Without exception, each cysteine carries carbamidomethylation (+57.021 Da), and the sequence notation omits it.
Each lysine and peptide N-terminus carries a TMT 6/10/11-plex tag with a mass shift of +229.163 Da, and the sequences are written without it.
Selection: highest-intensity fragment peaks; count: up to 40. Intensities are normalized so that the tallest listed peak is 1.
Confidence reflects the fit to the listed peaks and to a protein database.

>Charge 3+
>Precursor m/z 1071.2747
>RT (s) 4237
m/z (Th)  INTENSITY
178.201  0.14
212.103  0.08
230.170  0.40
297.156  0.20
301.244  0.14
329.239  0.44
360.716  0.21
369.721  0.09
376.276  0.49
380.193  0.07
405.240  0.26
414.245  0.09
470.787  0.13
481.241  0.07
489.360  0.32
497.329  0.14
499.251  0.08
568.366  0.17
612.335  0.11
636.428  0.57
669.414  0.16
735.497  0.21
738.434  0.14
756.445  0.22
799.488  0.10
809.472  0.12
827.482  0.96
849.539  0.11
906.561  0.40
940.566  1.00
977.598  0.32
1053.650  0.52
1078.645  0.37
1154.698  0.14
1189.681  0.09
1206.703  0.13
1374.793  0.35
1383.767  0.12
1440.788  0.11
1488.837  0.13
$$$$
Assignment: VPAATSAIITNDGIGINPAQTAGNVFLK (prob. 0.99)
Share of listed intensity explained: 88%
Taxon: Mus musculus
Order taken from the database: P2-A3, N11-D12, I14-I16, P18-A19
Assigned peaks: 376.276 y1 +K, 489.360 y2 +L, 636.428 y3 +F, 735.497 y4 +V, 849.539 y5 +N, 906.561 y6 +G, 977.598 y7 +A, 1078.645 y8 +T, 1206.703 y9 +Q, 1374.793 y11 +PA, 1488.837 y12 +N, 329.239 b1 +V, 497.329 b3 +PA, 568.366 b4 +A, 669.414 b5 +T, 756.445 b6 +S, 827.482 b7 +A, 940.566 b8 +I, 1053.650 b9 +I, 1154.698 b10 +T, 1383.767 b12 +ND, 1440.788 b13 +G, 1189.681 y9-NH3, 738.434 b6-H2O, 809.472 b7-H2O, 301.244 a1, 799.488 a7, 212.103 NP internal, 297.156 PAQ internal, 499.251 PAATSA internal, 230.170 intact tag

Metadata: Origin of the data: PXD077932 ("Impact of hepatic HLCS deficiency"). The sample comes from Mus musculus. The sample: run type: fraction series; material: liver; genotype: Hlcs floxed; time: 24 h fasted; tmt mix: eGFP-injected control and iCre-injected Hlcs liver knockout; fraction: 11. Peptides were generated by digestion with trypsin. Measured on Orbitrap Fusion Lumos (HCD).